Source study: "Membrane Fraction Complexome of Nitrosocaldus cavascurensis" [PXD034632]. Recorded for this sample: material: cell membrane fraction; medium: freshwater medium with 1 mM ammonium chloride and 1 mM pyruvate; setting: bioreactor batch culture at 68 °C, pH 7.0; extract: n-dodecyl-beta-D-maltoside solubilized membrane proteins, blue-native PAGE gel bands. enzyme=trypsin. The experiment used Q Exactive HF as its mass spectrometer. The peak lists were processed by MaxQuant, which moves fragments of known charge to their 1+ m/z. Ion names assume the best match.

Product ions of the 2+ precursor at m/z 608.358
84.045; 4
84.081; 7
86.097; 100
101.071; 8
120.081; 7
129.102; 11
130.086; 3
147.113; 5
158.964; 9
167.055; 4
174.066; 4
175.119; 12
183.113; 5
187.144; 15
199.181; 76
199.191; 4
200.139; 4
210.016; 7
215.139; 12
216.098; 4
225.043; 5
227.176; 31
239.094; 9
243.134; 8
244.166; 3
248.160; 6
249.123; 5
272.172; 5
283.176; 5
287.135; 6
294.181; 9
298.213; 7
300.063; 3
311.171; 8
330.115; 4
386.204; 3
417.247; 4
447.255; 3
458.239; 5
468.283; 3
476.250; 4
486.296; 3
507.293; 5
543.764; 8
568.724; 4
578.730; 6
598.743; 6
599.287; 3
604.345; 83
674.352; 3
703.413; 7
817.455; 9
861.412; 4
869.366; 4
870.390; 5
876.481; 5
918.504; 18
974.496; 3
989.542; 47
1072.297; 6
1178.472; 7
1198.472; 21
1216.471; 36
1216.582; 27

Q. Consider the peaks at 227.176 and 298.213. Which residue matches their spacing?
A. Peak-to-peak difference 71.037; matches alanine (A), residue mass 71.037.

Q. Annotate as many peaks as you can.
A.
147.113  y1 +K
294.181  y2 +F
507.293  y5 +GGV
604.345  y6 +P
703.413  y7 +V
817.455  y8 +N
918.504  y9 +T
989.542  y10 +A
227.176  b2 +II
298.213  b3 +A
129.102  y1-H2O
130.086  y1-NH3
199.181  a2
216.098  int TN
287.135  int ATN
311.171  int NVP
386.204  int ATNV
458.239  int PGGVF
84.081  immonium K-NH3
86.097  immonium L/I
120.081  immonium F

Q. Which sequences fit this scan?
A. IIATNVPGGVFK
Estimated confidence: secure
Alternative assignments: none in contention

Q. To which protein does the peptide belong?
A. Putative subtilase family protein (NCAV_0189, A0A2K5AP55), residues 1361 to 1372.

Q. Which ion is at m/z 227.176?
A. The ion b2 accounts for m/z 227.176: the first 2 residues (II), charge 1+.

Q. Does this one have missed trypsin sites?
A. No.